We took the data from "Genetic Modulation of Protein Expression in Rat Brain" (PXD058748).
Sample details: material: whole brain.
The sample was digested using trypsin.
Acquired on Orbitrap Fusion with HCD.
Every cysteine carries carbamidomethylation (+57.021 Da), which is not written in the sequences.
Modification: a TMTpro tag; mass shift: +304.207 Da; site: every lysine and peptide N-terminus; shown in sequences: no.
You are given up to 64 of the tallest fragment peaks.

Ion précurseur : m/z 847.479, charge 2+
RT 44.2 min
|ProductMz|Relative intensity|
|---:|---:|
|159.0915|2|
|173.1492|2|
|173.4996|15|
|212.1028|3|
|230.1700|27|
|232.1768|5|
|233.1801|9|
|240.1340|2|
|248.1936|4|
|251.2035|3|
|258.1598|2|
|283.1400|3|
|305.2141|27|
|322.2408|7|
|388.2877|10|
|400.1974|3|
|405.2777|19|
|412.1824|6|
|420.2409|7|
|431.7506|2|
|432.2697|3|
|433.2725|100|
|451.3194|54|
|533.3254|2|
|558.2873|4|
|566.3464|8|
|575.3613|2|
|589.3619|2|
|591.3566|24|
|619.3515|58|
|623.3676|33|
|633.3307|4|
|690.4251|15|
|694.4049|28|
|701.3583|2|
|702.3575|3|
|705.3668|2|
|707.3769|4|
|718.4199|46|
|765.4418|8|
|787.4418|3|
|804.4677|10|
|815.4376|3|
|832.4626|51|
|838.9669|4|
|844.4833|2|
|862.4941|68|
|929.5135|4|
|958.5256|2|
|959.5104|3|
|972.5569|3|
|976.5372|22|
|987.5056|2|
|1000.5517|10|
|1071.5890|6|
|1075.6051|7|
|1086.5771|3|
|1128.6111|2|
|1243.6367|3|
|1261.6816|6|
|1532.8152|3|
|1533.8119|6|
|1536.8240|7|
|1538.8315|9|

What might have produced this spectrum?
QWVNPAAGDK (secure)

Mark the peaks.
433.27 [b1+], 862.49 [y6+], 619.35 [b2+], 451.32 [y1+], 832.46 [b4+], 718.42 [b3+], 623.37 [y3+], 694.40 [y4+], 305.21 [tag ion], 591.36 [a2+], 976.54 [y7+], 405.28 [a1+], 690.43 [a3+], 1000.55 [b6+], 804.47 [a4+], 566.35 [y2+], 765.44 [y5+], 1075.61 [y8+], 1071.59 [b7+], 1261.68 [y9+], 412.18 [int. PAAGD], 838.97 [p-NH3++], 929.51 [b5+], 815.44 [b4-NH3+], 400.20 [int. WVN], 212.10 [int. NP], 959.51 [y7-NH3+], 972.56 [a6+], 1243.64 [b9+], 283.14 [int. NPA], 844.48 [y6-H2O+], 958.53 [y7-H2O+], 159.09 [imm. W], 240.13 [int. PAA], 431.75 [y6++], 1128.61 [b8+]

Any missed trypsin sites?
It has none.